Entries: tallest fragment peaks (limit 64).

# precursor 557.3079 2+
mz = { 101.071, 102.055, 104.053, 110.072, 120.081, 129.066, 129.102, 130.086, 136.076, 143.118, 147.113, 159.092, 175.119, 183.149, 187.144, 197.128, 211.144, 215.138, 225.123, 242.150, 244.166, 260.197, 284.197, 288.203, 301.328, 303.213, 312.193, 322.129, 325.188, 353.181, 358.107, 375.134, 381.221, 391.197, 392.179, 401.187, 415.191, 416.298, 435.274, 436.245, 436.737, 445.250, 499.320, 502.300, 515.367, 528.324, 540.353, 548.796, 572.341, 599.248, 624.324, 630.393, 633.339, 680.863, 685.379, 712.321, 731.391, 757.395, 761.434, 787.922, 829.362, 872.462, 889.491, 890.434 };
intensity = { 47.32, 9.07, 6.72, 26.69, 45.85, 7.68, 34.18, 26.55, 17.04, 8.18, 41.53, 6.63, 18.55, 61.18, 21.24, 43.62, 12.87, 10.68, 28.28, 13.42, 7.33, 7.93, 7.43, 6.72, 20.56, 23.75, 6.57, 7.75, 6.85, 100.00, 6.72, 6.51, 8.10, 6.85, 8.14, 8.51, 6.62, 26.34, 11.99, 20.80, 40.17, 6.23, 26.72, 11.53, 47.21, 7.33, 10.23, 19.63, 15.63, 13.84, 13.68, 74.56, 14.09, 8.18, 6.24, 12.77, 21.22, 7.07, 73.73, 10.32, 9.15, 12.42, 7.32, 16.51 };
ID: (pyro)-QLQMDVIRK (secure)
Molecular formula: C48H84N14O14S | Monoisotopic mass: 1112.6012 Da | Precursor error: +0.0 ppm | Backbone bonds with an ion: 7 of 8 | From protein: Twinfilin-1 (Twf1, Q91YR1) | Residues: 286-294 | Protein's organism: Mus musculus | Measured neutral mass: 1112.601 Da
Explained peaks:
101.071  immonium Q
104.053  immonium M
129.102  y(1)-H2O
130.086  y(1)-NH3
147.113  y(1)
197.128  a(2)
225.123  b(2)
242.150  int LQ
303.213  y(2)
325.188  a(3)
353.181  b(3)
375.134  int QMD
381.221  y(6)²⁺
416.298  y(3)
436.245  y(7)-H2O²⁺
436.737  y(7)-NH3²⁺
445.250  y(7)²⁺
515.367  y(4)
548.796  parent-NH3²⁺
599.248  b(5)
630.393  y(5)
761.434  y(6)
872.462  y(7)-NH3
889.491  y(7)

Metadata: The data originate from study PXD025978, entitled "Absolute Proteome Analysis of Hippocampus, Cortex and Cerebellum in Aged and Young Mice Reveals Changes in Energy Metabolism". Species sampled: Mus musculus. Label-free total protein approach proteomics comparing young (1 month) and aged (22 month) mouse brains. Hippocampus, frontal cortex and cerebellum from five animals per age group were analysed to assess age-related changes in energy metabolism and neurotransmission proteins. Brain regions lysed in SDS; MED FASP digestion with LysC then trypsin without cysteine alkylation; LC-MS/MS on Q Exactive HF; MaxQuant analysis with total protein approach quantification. The peptides result from digestion with trypsin. Run on Q Exactive HF, fragmented with HCD.